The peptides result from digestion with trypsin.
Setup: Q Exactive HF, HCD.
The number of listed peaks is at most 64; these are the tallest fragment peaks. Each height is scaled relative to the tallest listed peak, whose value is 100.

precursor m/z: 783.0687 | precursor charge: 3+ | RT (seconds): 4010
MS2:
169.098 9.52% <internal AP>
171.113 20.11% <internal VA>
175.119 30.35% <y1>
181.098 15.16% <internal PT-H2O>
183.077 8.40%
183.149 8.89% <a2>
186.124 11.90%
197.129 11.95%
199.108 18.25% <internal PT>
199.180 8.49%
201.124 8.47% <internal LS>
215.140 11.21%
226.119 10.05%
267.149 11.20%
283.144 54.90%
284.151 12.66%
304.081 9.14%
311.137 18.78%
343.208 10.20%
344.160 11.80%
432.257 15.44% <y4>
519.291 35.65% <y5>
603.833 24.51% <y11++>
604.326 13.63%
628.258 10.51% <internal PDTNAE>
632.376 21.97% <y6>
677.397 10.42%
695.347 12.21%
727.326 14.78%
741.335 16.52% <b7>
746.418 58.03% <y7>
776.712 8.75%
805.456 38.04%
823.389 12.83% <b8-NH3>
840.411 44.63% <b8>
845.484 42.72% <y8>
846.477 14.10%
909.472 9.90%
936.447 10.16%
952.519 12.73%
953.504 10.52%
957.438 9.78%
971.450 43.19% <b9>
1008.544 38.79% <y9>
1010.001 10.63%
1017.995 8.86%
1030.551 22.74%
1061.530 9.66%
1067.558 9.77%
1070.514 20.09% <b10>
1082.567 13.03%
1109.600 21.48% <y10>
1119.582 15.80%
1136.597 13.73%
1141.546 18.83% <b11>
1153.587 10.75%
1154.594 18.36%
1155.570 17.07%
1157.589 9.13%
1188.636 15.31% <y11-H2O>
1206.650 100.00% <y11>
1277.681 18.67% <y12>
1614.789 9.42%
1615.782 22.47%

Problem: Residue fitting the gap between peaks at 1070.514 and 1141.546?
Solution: A gap of 71.032 fits alanine (A), residue mass 71.037.

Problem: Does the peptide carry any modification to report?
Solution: No, none to report.

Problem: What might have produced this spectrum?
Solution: LPDTNAEVMVAPTYVNLSSAVR 0.99